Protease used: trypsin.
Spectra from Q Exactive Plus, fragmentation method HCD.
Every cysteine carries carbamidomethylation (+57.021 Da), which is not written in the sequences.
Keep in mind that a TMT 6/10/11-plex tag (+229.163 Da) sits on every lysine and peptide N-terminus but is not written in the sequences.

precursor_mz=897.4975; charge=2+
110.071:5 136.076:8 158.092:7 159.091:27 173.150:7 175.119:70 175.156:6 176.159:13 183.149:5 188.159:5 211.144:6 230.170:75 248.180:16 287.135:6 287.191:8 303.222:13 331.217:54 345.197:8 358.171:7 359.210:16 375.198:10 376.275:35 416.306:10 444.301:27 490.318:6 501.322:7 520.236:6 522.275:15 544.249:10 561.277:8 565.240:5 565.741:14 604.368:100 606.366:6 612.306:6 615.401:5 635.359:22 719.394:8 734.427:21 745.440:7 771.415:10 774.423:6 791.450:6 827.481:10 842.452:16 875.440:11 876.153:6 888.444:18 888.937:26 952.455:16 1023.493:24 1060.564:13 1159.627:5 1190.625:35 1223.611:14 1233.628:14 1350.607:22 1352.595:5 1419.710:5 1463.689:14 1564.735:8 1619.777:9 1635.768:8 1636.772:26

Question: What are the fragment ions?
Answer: 376.275: y1 | 604.368: y3 | 719.394: y4 | 1060.564: y8 | 1159.627: y9 | 359.210: b1 | 522.275: b2 | 635.359: b3 | 734.427: b4 | 791.450: b5 | 1190.625: b9 | 331.217: a1 | 136.076: imm Y | 230.170: whole tag

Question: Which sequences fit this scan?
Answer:
* EYLVGQGVDPMK (almost certain)

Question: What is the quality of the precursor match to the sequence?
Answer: Calculated m/z: 897.4972; error: +0.3 ppm.